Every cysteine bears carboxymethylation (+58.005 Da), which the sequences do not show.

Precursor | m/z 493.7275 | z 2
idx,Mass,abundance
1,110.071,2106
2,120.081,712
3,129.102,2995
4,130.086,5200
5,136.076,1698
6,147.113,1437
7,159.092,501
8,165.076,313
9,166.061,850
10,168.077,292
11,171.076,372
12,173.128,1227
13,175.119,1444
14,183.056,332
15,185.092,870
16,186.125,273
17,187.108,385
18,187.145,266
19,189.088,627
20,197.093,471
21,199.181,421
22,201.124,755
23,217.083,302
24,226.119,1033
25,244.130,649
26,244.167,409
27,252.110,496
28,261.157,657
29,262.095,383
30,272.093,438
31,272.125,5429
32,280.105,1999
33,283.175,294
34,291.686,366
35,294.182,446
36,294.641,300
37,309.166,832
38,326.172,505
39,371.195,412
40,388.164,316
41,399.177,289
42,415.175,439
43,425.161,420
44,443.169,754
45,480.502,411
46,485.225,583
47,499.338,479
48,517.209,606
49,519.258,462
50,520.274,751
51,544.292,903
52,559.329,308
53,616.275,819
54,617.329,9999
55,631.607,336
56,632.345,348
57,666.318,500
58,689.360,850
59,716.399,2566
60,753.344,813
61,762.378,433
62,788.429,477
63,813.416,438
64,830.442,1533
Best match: [Formyl]-HNYPWNK
Assignment confidence: high
Competing matches: none found
Modifications: formylation on the N-terminus
Calculated monoisotopic mass: 985.4406 Da
Backbone bonds with an ion: 5 of 6
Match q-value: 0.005
Protein: Protein FAM91A1 (FAM91A1, Q658Y4)
Position in protein: 11-17
Observed mass: 985.440 Da
Order taken from the database: P4-W5
Identified fragments: 130.086: y1-NH3+; 129.102: y1-H2O+; 110.071: imm. H; 280.105: b2+; 136.076: imm. Y; 147.113: y1+; 544.292: y4+; 166.061: b1+; 443.169: b3+; 261.157: y2+; 244.130: y2-NH3+; 159.092: imm. W; 252.110: a2+; 415.175: a3+; 425.161: b3-H2O+; 262.095: b2-H2O+

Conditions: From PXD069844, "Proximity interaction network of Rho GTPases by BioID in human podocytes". Sample source (organism): Homo sapiens. The sample: material: immortalized podocytes, streptavidin pulldown; treatment: BioID bait Cdc42; genotype: wild type. Digestion: trypsin. The instrument was Orbitrap Fusion.